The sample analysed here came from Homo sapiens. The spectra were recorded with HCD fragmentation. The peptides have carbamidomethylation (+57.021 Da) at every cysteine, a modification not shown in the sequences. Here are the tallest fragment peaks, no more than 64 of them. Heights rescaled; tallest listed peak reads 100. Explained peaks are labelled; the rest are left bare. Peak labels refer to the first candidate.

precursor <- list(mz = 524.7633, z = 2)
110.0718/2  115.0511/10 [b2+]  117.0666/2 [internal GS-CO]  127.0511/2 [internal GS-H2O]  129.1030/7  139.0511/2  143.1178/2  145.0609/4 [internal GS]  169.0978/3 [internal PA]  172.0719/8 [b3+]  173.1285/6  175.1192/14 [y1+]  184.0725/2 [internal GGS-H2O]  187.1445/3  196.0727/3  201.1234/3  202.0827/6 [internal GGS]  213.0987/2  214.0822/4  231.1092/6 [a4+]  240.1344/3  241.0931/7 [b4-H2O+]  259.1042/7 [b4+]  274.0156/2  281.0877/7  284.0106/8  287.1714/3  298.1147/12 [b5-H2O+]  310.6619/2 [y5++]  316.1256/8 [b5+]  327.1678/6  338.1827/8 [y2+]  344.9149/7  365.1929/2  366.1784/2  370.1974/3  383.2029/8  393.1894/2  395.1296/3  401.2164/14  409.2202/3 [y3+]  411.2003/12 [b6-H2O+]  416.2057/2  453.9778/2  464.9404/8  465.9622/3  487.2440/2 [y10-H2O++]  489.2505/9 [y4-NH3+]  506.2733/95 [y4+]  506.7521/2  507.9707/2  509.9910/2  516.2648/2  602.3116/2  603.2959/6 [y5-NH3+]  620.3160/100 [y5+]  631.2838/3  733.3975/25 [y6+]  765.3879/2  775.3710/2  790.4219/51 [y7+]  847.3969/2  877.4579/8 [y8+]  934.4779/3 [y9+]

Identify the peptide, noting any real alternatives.
GGGSGINPAYR
Est. probability: 0.99

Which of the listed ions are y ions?
y1, y2, y3, y4, y5, y6, y7, y8 and y9.